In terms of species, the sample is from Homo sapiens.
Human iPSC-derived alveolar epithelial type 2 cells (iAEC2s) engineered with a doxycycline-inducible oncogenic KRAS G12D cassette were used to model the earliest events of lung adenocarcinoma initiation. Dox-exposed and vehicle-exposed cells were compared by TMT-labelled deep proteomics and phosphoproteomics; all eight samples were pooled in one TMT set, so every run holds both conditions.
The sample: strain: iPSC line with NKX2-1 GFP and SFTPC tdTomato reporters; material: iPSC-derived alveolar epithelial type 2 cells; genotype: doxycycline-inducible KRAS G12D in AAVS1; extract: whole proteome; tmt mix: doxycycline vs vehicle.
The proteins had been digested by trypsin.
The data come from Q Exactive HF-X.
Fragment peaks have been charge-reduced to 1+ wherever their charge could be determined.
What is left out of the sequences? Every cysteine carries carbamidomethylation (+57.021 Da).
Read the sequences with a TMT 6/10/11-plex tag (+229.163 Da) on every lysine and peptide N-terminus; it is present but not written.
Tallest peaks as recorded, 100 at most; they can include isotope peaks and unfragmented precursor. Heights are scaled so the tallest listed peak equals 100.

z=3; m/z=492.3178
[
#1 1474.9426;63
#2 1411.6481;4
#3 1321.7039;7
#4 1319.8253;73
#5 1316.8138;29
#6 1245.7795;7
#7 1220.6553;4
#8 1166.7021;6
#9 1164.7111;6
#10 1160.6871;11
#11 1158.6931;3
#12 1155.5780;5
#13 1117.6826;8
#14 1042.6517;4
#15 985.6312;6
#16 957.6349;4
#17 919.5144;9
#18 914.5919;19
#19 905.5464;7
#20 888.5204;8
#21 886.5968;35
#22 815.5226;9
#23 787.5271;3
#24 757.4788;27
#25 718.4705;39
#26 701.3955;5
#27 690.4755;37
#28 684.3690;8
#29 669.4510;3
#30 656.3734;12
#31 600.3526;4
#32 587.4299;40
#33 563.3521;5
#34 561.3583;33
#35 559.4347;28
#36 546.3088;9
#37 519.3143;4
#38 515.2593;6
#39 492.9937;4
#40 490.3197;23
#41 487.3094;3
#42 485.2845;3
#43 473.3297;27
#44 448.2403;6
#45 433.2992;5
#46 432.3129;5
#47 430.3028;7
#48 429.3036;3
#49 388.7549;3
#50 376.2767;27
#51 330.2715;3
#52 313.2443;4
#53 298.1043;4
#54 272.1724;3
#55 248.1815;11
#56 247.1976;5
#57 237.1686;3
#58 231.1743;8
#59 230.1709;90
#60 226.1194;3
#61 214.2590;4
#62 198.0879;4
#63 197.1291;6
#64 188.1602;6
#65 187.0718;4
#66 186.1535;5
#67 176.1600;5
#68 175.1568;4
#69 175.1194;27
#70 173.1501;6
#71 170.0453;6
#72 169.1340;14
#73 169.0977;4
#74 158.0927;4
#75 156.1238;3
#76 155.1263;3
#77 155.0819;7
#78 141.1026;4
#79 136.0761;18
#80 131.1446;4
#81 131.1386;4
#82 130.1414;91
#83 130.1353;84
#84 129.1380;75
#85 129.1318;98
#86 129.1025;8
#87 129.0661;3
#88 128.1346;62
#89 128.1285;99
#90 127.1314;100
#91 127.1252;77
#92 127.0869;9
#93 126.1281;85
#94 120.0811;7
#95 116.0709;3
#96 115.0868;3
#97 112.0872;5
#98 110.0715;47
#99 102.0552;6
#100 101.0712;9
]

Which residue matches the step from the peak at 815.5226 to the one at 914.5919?
The gap equals 99.0693 and corresponds to valine (V), which has a residue mass of 99.0684.

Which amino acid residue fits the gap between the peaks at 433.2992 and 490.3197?
Subtraction gives 57.0205, which matches the residue mass of glycine (G) (57.0215).

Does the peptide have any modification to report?
None to report.

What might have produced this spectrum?
KMPVAGGK
Est. probability: 99%
Other possibilities: none

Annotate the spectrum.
[(376.2767, "y1"), (433.2992, "y2"), (490.3197, "y3"), (561.3583, "y4"), (757.4788, "y6"), (888.5204, "y7"), (587.4299, "b1"), (718.4705, "b2"), (815.5226, "b3"), (914.5919, "b4"), (985.6312, "b5"), (1042.6517, "b6"), (559.4347, "a1"), (690.4755, "a2"), (787.5271, "a3"), (886.5968, "a4"), (957.6349, "a5"), (1474.9426, "parent"), (230.1709, "cleaved tag"), (126.1281, "reporter ion"), (127.1252, "reporter ion"), (127.1314, "reporter ion"), (128.1285, "reporter ion"), (128.1346, "reporter ion"), (129.1318, "reporter ion"), (129.1380, "reporter ion"), (130.1353, "reporter ion"), (130.1414, "reporter ion"), (131.1386, "reporter ion"), (131.1446, "reporter ion"), (231.1743, "cleaved tag isotope")]

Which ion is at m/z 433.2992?
The ion at m/z 433.2992 is y2, corresponding to the last 2 residues (GK), charge 1+.

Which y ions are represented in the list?
y1, y2, y3, y4, y6 and y7.

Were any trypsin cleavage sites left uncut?
The enzyme failed to cut after K1, giving a count of 1.